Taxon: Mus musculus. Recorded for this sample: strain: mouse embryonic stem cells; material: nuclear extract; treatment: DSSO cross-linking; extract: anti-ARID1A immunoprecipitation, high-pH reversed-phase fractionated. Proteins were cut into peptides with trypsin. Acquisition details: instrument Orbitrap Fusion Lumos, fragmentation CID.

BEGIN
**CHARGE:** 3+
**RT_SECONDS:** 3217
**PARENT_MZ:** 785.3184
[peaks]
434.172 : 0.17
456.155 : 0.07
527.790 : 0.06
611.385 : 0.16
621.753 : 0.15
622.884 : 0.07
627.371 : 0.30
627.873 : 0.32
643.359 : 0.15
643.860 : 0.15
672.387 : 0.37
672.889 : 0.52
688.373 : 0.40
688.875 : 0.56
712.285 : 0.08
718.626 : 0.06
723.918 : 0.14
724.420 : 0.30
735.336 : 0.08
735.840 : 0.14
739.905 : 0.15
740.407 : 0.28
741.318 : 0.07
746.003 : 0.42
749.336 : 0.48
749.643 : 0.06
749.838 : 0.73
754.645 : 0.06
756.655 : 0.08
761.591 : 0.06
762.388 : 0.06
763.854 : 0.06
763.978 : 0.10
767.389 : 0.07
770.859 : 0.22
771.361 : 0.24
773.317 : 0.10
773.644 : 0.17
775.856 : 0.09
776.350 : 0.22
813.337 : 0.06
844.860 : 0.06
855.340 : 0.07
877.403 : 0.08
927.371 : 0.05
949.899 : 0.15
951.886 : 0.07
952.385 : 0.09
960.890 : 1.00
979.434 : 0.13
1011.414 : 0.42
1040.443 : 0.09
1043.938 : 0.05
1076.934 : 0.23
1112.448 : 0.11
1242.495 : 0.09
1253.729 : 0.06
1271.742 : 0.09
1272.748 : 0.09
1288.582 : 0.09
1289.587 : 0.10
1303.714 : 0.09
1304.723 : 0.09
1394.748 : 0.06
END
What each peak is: none made
What it could be: none found